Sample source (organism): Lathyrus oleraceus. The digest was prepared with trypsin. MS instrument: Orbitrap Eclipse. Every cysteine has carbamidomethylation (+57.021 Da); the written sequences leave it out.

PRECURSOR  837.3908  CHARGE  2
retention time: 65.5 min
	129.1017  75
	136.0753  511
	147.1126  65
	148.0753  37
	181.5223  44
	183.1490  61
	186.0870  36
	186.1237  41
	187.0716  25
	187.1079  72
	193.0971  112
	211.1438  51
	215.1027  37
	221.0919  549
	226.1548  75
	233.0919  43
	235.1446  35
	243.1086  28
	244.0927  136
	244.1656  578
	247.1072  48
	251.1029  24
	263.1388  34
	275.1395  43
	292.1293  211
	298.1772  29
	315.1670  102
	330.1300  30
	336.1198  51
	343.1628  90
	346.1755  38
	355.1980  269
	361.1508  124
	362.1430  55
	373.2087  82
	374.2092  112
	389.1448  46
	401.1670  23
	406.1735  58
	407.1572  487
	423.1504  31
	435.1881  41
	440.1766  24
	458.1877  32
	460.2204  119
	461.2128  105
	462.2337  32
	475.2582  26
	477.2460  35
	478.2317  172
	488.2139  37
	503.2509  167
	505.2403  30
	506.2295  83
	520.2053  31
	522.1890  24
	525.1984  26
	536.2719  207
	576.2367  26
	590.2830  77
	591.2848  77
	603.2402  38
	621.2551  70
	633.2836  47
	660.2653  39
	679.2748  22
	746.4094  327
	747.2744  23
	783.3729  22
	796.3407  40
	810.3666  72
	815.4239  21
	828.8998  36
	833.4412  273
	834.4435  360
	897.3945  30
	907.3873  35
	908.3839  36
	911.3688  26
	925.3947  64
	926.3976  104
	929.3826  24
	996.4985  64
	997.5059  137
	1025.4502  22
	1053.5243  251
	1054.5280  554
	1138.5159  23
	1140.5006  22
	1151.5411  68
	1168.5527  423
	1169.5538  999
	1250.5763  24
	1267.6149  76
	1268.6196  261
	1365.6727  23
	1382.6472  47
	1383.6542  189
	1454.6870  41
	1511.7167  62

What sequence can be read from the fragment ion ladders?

Precursor m/z 837.3908 at 2+ works out to 1672.767 Da neutral mass.

y series, read from the C-terminus, beginning at water plus a proton (19.018):
y1 147.1126: +128.0948 = K
y2 244.1656: +97.0530 = P
y3 373.2087: +129.0431 = E
y4 536.2719: +163.0632 = Y
y6 746.4094: +210.1375 = tentatively L/I + P, order unknown
y7 833.4412: +87.0318 = S
y8 996.4985: +163.0573 = Y
y9 1053.5243: +57.0258 = G
y10 1168.5527: +115.0284 = D
y11 1267.6149: +99.0622 = V
y12 1382.6472: +115.0323 = tentatively D
Difference between MH+ and the last y ion: 291.13 = tentatively Q + Y, order unknown

From the N-terminus, the b series, with one proton (1.007) as its origin:
b2 221.0919: +220.0846 = tentatively G + Y, order unknown
b3 292.1293: +71.0374 = A
b4 407.1572: +115.0279 = tentatively D
b5 506.2295: +99.0723 = V
b6 621.2551: +115.0256 = D
b 1138.5159: +517.2608 = a stretch that the mass alone does not identify

Reading, N- to C-terminus: <gap 220.0846>A<gap 115.0279>VDGYS<gap 210.1375>YEPK (unresolved stretches are given as masses).

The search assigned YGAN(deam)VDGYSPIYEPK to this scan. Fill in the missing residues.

YG accounts for the 220.0846 gap (calc. 220.085).
N(deam) accounts for the 115.0279 gap (calc. 115.027).
PI accounts for the 210.1375 gap (calc. 210.137).
Whole peptide: calculated 1672.762 Da, measured 1672.767.

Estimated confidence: strong, 95%
Fragment matches: y2 (244.17), b2 (221.09), Y immonium (136.08), b4 (407.16), y10 (1168.55), y6 (746.41), y7 (833.44), y3-H2O (355.20), y9 (1053.52), b3 (292.13), y4 (536.27), a5 (478.23), int(PIYE) (503.25), int(GAN(deam)) (244.09), a2 (193.10), int(PIY) (374.21), int(GAN(deam)V) (343.16), b5 (506.23), y3 (373.21), y11 (1267.61), y1-H2O (129.10), y2-H2O (226.15), int(N(deam)V-CO) (187.11), b6 (621.26), y1 (147.11), y8 (996.50), int(PI-CO) (183.15), int(DGY) (336.12), int(PI) (211.14), y12 (1382.65), b4-H2O (389.14), int(YS-H2O) (233.09), int(VDGY) (435.19), b7-H2O (660.27), b6-H2O (603.24), b5-H2O (488.21), int(N(deam)V) (215.10), int(DGYS) (423.15), int(N(deam)VD) (330.13), int(SPI) (298.18), int(AN(deam)) (187.07), int(YS) (251.10), int(AN(deam)VD) (401.17), b11 (1138.52), y7-H2O (815.42)